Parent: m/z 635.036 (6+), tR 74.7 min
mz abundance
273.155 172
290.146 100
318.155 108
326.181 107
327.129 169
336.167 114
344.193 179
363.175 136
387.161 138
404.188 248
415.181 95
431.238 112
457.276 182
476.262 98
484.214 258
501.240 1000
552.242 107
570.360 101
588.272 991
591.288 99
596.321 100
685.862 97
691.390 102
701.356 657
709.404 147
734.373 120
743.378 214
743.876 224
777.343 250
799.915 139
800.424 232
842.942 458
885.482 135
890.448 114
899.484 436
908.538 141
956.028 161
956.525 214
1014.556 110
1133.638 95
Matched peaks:
ion	m/z
internal SGK	273.155
y2	290.146
internal PHT-H2O	318.155
internal PND	327.129
internal PHT	336.167
internal SGKA	344.193
internal PQH	363.175
y3-NH3	387.161
y3	404.188
internal IDAD	415.181
internal LPQH	476.262
y4-NH3	484.214
y4	501.240
y5	588.272
internal PQHID	591.288
internal PHTIF	596.321
y6	701.356
internal PHTIFL	709.404
y7	800.424
b15^2	842.942
b16^2	899.484
b8	908.538
b17^2	956.028
b17^2 isotope	956.525
y9	1014.556
b10	1133.638
Top candidate: AKPHTIFLPQHIDADLILVVLSGKAILTVLSPNDR, 90%
Modifications: none | Monoisotopic mass: 3804.1666 Da | Explained intensity: 77% | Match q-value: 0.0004 | Residues whose order the peaks leave open: A1-L8, P9-Q10, H11-D15, L18-I26, L27-T28, D34-R35

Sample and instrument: Protein digestion was performed with trypsin. Peptides were fragmented with HCD.